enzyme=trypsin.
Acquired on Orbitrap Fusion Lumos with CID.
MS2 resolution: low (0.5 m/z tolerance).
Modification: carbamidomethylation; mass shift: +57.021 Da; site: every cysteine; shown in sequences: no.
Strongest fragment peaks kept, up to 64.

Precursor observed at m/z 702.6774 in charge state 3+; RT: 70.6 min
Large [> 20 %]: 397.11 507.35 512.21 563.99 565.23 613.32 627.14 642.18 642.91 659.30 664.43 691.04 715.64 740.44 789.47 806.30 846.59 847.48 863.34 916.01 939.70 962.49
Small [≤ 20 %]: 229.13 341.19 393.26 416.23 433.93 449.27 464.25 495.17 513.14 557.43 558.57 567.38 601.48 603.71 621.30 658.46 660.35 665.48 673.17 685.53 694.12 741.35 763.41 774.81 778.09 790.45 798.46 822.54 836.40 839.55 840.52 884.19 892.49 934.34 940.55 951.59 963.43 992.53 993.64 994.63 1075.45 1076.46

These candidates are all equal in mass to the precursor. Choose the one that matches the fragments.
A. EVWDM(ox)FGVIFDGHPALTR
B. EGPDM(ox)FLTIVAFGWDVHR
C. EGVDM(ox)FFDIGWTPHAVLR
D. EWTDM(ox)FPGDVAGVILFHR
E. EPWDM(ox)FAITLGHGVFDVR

The answer is A, EVWDM(ox)FGVIFDGHPALTR. Ion matches (b and y): 12 for A, 2 for B, 1 for C, 2 for D and 5 for E.

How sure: 99%
Assigned peaks:
642.18	y12^2+
563.99	y10^2+
507.35	y9^2+
715.64	y13^2+
659.30	b5-H2O
846.59	y15^2+
939.70	y16^2+
916.01	b16^2+
863.34	b7-H2O
397.11	b3-H2O
962.49	b8-H2O
806.30	b6-H2O
613.32	y11^2+
512.21	b4-H2O
660.35	b5-H2O isotope
963.43	b8-H2O isotope
557.43	y5
433.93	y8^2+
229.13	b2